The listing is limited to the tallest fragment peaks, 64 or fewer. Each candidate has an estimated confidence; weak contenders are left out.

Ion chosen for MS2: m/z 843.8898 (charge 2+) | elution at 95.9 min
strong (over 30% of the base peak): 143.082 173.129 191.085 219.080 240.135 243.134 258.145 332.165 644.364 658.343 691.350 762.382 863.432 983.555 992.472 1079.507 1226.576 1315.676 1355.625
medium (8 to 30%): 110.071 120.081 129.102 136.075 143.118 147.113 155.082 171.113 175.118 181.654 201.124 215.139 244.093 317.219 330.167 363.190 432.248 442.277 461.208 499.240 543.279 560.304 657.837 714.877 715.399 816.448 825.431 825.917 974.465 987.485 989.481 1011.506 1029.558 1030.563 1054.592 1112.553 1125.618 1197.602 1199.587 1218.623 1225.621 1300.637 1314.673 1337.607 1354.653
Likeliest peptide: SMLEFSETAMQDAVK
Conf.: 0.99
Alternative assignments: none
Precursor error: +0.6 ppm
Explained intensity: 47%
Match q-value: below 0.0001
Protein's organism: Mycobacterium tuberculosis
Measured neutral mass: 1685.765 Da
Ions assigned: immonium F 120.08; y1-H2O 129.10; y1 147.11; a2 191.09; internal LE-CO 215.14; b2 219.08; internal LE 243.13; internal QD 244.09; y3 317.22; b3 332.17; y4 432.25; b4 461.21; y5-NH3 543.28; y5 560.30; y6 691.35; y7 762.38; y8 863.43; y9-H2O 974.47; y9 992.47; y10 1079.51; y11 1226.58; y12-H2O 1337.61; y12 1355.63
Another precursor seems to contribute: GISLPGMNVTAPALSEK [z=2] - b2 171.11; b3 258.15; y3 363.19; y6 644.36; y7 715.40; y8 816.45; y10 1029.56; y13 1314.67

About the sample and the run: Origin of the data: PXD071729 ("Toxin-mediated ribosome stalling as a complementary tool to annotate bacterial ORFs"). The sample was taken from Mycobacterium tuberculosis H37Rv. Protease used: trypsin. Instrument = Orbitrap Eclipse.